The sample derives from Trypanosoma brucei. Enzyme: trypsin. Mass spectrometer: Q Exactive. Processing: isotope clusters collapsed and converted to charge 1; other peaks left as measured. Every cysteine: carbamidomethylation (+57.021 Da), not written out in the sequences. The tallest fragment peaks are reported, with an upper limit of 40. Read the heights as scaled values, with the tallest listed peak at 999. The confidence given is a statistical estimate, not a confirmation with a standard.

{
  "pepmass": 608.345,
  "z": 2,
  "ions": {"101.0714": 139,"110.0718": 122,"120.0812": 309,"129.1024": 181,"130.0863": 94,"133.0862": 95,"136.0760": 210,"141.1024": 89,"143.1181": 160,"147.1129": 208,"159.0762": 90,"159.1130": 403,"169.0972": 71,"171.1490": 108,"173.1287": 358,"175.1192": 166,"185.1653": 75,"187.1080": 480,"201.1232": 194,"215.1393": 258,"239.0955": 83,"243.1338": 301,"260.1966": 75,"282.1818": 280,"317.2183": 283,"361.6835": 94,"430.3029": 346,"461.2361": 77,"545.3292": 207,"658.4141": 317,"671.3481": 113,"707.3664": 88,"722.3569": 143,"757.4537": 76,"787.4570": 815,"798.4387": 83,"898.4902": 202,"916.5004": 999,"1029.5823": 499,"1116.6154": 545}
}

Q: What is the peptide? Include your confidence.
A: VSLEELDLGLK, near certain

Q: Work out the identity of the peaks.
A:
129.1024 y1-H2O
130.0863 y1-NH3
147.1129 y1
159.1130 a2
169.0972 b2-H2O
173.1287 internal-SL-CO
187.1080 b2
201.1232 internal-SL
215.1393 internal-LE-CO
243.1338 internal-LE
260.1966 y2
282.1818 b3-H2O
317.2183 y3
430.3029 y4
545.3292 y5
658.4141 y6
787.4570 y7
898.4902 y8-H2O
916.5004 y8
1029.5823 y9
1116.6154 y10

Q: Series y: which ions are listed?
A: y1, y2, y3, y4, y5, y6, y7, y8, y9 and y10.

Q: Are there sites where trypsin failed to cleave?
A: None.

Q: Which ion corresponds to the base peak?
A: The peak at m/z 916.5004 is the ion y8, which here means the last 8 residues (EELDLGLK), charge 1+.